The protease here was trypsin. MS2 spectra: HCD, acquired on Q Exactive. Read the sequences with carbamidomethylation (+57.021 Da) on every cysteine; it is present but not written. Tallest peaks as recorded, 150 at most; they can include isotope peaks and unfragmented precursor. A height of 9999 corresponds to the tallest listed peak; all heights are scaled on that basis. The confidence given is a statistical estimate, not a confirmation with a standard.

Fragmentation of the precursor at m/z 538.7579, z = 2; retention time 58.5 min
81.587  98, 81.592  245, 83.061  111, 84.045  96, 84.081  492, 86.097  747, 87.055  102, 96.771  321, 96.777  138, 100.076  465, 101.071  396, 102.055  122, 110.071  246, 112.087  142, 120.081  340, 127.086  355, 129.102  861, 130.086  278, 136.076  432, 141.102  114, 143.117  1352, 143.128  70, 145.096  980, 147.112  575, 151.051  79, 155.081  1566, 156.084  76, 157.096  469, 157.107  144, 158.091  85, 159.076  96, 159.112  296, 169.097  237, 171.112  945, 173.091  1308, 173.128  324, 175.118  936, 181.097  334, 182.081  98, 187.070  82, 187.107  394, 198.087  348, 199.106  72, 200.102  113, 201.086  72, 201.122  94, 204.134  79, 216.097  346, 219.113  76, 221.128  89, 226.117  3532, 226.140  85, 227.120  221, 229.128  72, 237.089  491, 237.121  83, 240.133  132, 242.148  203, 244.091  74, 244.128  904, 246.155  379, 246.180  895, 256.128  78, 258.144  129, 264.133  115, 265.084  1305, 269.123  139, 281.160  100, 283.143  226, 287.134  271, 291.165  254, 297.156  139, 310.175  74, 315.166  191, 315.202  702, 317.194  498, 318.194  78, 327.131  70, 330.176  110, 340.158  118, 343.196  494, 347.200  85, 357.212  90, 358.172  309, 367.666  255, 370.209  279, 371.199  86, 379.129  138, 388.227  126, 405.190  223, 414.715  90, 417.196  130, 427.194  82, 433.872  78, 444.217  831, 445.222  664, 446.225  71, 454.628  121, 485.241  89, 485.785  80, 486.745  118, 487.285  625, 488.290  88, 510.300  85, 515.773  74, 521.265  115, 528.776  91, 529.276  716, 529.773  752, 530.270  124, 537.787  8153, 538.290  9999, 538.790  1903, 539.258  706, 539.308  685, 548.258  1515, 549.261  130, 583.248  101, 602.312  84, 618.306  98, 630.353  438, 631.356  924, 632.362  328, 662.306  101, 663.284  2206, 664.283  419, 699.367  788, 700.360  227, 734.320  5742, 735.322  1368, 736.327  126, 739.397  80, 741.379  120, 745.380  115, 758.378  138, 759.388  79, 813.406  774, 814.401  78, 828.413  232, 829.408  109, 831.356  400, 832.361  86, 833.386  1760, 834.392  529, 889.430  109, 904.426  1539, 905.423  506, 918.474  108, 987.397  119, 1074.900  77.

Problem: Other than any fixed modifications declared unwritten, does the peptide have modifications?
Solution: None.

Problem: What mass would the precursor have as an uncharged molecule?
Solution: That works out to 1075.501 Da: (m/z − 1.00728) × 2.

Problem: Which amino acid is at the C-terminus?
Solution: Residue: arginine (R).

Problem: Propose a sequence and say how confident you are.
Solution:
  ATAVADCAAAR [secure]

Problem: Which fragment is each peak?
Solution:
| m/z | ion |
|---|---|
| 734.320 | y7 |
| 226.117 | b3-18 |
| 663.284 | y6 |
| 833.386 | y8 |
| 155.081 | b2-18 |
| 904.426 | y9 |
| 548.258 | y5 |
| 735.322 | y7 isotope |
| 143.117 | internal-AV-28 |
| 173.091 | b2 |
| 145.096 | a2 |
| 171.112 | internal-AV |
| 175.118 | y1 |
| 244.128 | b3 |
| 315.202 | a4 |
| 834.392 | y8 isotope |
| 905.423 | y9 isotope |
| 317.194 | y3 |
| 343.196 | b4 |
| 664.283 | y6 isotope |
| 831.356 | b9 |
| 246.155 | y2 |
| 367.666 | y7^2+ |
| 227.120 | b3-18 isotope |
| 242.148 | internal-AVA |
| 157.107 | y1-18 |
| 112.087 | Imm-R-17 |
| 417.196 | y8^2+ |
| 549.261 | y5 isotope |
| 736.327 | y7 2nd isotope |
| 388.227 | y4 |
| 159.076 | internal-AD-28 |
| 371.199 | y4-17 |
| 832.361 | b9 isotope |
| 158.091 | y1-17 |
| 187.070 | internal-AD |
| 318.194 | y3 isotope |
| 156.084 | b2-18 isotope |
| 229.128 | y2-17 |

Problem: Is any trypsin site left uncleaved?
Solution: No missed sites.

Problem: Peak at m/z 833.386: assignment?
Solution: Peak at m/z 833.386, assigned y8: the last 8 residues (VADCAAAR), charge 1+.

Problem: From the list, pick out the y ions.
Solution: y1, y2, y3, y4, y5, y6, y7, y8 and y9.

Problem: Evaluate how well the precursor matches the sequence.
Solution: Error in ppm: -6.3 (calculated m/z 538.7613).